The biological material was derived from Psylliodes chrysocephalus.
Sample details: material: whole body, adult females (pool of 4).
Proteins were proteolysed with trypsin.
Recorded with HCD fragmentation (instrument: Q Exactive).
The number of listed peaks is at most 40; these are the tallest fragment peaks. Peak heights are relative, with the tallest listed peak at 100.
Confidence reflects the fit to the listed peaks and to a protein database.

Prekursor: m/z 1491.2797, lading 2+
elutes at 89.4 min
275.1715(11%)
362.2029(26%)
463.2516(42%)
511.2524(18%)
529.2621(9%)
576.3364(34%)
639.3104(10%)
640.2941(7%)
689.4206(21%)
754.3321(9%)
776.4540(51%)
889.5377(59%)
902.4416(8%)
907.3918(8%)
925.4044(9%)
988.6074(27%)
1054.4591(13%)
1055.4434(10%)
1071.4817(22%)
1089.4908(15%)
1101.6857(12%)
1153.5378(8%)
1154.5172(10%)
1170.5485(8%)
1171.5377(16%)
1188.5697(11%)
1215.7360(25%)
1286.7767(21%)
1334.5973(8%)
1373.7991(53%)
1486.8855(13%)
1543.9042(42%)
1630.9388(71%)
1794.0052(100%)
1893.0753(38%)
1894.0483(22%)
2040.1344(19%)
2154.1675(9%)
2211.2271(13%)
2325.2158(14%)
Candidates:
- ELANTQNGNFVYSGLSANLVLSLLTSGAK: near certain, 99%
PTMs: none
Formula: C131H213N35O44
Precursor error: -1.9 ppm
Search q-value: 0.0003
From protein: Serpin domain-containing protein (PSYICH_LOCUS5974, A0A9P0CSX8)
Location: 41-69
Observed mass: 2980.545 Da
Order taken from the database: E1-T5, G27-K29
Annotation: {"y3": 275.1715, "y4": 362.2029, "y5": 463.2516, "y6": 576.3364, "y7": 689.4206, "y8": 776.4540, "y9": 889.5377, "y10": 988.6074, "y11": 1101.6857, "y12": 1215.7360, "y13": 1286.7767, "y14": 1373.7991, "y15": 1486.8855, "y16": 1543.9042, "y17": 1630.9388, "y18": 1794.0052, "y19": 1893.0753, "y20": 2040.1344, "y21": 2154.1675, "y22": 2211.2271, "y23": 2325.2158, "b5": 529.2621, "b10": 1089.4908, "b11": 1188.5697, "b5-H2O": 511.2524, "b6-H2O": 639.3104, "b6-NH3": 640.2941, "b7-NH3": 754.3321, "b9-NH3": 925.4044, "b10-H2O": 1071.4817, "b11-H2O": 1170.5485, "b11-NH3": 1171.5377, "b12-NH3": 1334.5973}